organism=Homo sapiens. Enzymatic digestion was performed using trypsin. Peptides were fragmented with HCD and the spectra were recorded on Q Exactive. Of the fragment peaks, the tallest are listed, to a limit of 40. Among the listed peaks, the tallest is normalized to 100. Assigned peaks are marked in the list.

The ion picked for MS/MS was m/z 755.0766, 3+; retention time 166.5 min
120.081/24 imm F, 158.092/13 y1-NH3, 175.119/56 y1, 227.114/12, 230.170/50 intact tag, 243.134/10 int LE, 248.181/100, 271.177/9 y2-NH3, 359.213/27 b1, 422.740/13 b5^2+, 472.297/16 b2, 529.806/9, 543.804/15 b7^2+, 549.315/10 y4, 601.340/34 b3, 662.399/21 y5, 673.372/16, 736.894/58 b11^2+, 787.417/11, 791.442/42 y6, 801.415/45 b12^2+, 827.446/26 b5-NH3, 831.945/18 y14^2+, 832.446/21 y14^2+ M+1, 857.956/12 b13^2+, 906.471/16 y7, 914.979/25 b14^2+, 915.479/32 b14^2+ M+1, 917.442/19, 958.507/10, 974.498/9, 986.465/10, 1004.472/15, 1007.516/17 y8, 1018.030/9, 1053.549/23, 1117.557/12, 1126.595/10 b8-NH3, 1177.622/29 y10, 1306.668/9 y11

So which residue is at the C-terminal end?
Arginine, R.

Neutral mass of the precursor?
2262.208 Da, obtained as 3 × (m/z − 1.00728).

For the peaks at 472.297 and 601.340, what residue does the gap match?
Difference 129.043, in line with glutamate (E) (residue mass 129.043).

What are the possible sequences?
(tmt)-ELESRLEGLTDEINFLR
P(correct): 0.99

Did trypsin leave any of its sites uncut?
The enzyme failed to cut after R5, giving a count of 1.

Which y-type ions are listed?
y1, y4, y5, y6, y7, y8, y10, y11 and y14.

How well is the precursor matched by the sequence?
The theoretical m/z is 755.0759, which gives an error of +0.9 ppm.